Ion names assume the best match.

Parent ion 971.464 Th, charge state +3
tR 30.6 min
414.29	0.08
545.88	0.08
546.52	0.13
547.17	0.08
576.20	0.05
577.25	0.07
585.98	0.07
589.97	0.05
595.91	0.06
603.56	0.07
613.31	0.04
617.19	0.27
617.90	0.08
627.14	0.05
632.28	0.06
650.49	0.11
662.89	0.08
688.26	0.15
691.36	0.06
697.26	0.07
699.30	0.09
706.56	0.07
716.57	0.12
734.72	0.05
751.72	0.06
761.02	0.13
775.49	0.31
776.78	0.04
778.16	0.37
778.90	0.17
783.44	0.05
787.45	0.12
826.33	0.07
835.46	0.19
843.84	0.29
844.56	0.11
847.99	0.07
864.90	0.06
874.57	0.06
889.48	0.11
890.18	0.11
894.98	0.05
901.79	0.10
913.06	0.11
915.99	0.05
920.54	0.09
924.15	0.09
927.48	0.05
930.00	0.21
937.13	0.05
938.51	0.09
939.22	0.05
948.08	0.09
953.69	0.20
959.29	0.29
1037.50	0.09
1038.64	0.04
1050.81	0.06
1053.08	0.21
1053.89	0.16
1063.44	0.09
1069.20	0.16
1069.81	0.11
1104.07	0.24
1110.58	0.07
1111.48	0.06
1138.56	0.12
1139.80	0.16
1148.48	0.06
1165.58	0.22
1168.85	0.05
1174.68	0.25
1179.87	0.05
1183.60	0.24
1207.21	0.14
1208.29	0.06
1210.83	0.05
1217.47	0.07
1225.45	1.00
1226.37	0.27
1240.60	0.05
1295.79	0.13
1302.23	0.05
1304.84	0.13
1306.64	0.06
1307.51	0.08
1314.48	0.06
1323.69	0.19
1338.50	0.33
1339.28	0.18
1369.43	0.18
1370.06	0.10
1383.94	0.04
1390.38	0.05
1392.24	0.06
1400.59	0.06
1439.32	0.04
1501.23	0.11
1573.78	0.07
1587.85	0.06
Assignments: 617.19 (y5), 688.26 (y6 +A), 775.49 (y7 +S), 938.51 (y8 +Y), 1110.58 (y10 +GD), 1225.45 (y11 +N(+0.98)), 613.31 (y11²⁺), 1338.50 (y12 +L), 576.20 (b5), 1165.58 (b10), 1323.69 (b12 +SA), 1573.78 (b14 +SY), 787.45 (b14²⁺), 843.84 (b15²⁺ +L), 901.79 (b16²⁺ +N(+0.98)), 930.00 (b17²⁺ +G), 1069.20 (b19²⁺ +DY), 1183.60 (b22²⁺ +SAA), 1240.60 (b23²⁺ +N), 1304.84 (b24²⁺ +Q), 1369.43 (b25²⁺ +E), 778.16 (b14-H2O²⁺), 1174.68 (b22-H2O²⁺), 1139.80 (y20²⁺ or b21-NH3²⁺), 1111.48 (y10 13C), 1226.37 (y11 13C)
Sequence: NGQYIGKYQLSASYLN(+0.98)GDYSAANQER selected as M+1 (90%)
Modified residues: deamidation on N16; Chemical formula: C126H187N35O45; Calculated monoisotopic mass: 2910.3420 Da; Explained intensity: 45%; Protein: Extracellular transglycosylase (lp_0304, F9UTQ8); Residues: 161-186; Neutral mass: 2911.370 Da (M+1 peak); Residues the ladder does not order: N1-I5, G6-L10, S11-A12, S13-Y14

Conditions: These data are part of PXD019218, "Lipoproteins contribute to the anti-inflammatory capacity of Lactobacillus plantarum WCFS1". The analysed material came from Lactiplantibacillus plantarum WCFS1. Lactobacillus plantarum WCFS1 wild type and its lgt (prolipoprotein diacylglyceryl transferase) deletion mutant were compared by proteomics of culture supernatant proteins. The aim was to see how loss of lipoprotein acylation changes the secreted proteins, including release of lipoproteins. enzyme=trypsin. The measurements used LTQ Orbitrap as the mass spectrometer and CID for fragmentation. Fragment tolerance: 0.5 m/z.